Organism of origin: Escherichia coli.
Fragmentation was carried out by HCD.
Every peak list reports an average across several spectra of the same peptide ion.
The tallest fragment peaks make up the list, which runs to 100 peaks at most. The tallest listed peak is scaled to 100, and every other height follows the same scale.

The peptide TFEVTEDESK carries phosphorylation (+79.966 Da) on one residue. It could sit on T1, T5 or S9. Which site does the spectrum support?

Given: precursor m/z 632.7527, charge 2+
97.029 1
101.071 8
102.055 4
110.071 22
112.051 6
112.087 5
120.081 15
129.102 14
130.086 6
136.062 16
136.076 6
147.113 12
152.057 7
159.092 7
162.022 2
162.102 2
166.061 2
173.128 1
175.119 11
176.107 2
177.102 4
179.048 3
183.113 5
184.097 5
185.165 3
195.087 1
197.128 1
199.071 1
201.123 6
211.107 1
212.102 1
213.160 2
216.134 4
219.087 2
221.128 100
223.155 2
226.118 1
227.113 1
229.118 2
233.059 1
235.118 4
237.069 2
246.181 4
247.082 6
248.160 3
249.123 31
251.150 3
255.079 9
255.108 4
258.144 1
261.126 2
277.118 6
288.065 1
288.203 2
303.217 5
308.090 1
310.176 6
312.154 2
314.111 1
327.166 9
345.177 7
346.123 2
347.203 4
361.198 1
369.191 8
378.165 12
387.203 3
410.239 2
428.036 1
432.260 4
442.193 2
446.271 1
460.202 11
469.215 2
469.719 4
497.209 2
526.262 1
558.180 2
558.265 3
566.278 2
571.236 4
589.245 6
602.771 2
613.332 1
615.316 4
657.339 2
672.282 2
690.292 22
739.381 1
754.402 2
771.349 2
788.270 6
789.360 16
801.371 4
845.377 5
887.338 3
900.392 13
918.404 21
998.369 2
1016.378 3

y2 at 314.111 and y4 at 558.180 can be matched with the modification on S9, but not with it on T5. Placement on S9 fits b2 at 249.123, b3 at 378.165 and y6 at 788.270; placement on T1 does not. Answer: S9 (TFEVTEDES(+79.97)K).

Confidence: confident, 99%
Peak labels:
mz,ion
102.055,imm(E)
120.081,imm(F)
129.102,y1-18
130.086,y1-17
147.113,y1
173.128,internal VT-28
183.113,internal VT-18
201.123,internal VT
211.107,internal EV-18
216.134,y2-98
221.128,a2
229.118,internal EV
249.123,b2
277.118,internal FE
314.111,y2
345.177,y3-98
346.123,internal TED
378.165,b3
460.202,y4-98
558.180,y4
589.245,y5-98
690.292,y6-98
788.270,y6
789.360,y7-98
887.338,y7
918.404,y8-98
998.369,y8-18
1016.378,y8